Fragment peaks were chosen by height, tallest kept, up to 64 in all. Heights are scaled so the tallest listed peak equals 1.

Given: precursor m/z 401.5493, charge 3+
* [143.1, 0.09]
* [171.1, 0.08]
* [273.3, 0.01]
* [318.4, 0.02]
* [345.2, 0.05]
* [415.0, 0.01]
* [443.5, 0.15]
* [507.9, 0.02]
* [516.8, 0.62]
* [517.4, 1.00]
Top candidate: GIFGSLWHGTK
How sure: very likely
Modified residues: none; Molecular formula: C57H83N15O14; Calculated monoisotopic mass: 1201.6244 Da; Precursor error: +1.4 ppm; Bond coverage: 2 of 10; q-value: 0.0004; Protein: Imaginal disc growth factor (BEMITA_LOCUS10150, A0A8K1P8G4); Organism: Bemisia tabaci; Residues whose order the peaks leave open: G1-I2, G4-K11
Explained peaks: 143.1: a2, 171.1: b2, 345.2: y9^3+, 443.5: y8^2+, 507.9: y9-18^2+, 516.8: y9^2+

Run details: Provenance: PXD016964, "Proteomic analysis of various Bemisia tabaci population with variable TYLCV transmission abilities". The analysed material came from Bemisia tabaci. Sample conditions: material: whole adult insects; medium: cotton seedlings. Enzyme: trypsin. What were the spectra measured on? LTQ Orbitrap Velos. Fragment m/z values are accurate only to about 0.5.